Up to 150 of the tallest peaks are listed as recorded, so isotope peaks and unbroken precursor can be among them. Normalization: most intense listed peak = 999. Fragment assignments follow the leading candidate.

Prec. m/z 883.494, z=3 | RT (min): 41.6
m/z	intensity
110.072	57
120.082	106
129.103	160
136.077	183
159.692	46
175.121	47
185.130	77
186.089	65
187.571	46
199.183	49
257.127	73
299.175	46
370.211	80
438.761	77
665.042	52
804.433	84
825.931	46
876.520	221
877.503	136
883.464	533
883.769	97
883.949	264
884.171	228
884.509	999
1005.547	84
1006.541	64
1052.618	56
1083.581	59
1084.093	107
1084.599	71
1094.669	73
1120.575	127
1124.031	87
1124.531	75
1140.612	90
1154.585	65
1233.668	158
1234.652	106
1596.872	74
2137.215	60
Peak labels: [(110.07, "Imm-H"), (136.08, "Imm-Y"), (175.12, "y1+"), (185.13, "b2+"), (186.09, "int GQ"), (257.13, "int AGQ"), (299.18, "int GQL"), (370.21, "b4+"), (438.76, "y8++"), (876.52, "y8+"), (877.50, "prec-H2O+++"), (1005.55, "y9+"), (1052.62, "b12+"), (1083.58, "y21++"), (1120.58, "y10+"), (1233.67, "y11+"), (1596.87, "y14+")]
Call: LAGQLGSGLVGVTYVLDEPSIGLHPR
Posterior probability: 90%
Modifications: none
Cleavages seen: 9 of 25
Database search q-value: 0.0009
Protein: UvrABC system protein A (C3Y92_07605, A0A4P6HMB8)
Protein positions: 481-506

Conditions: Sample conditions: material: cells; genotype: wild type; treatment: electron donor: methanol; dose: 20 mM; medium: sulfate basal medium with cobalt and vitamin B12; time: mid-exponential phase. The digesting enzyme was trypsin. The peptide ions were fragmented by HCD; the mass spectrometer was Orbitrap Exploris 480.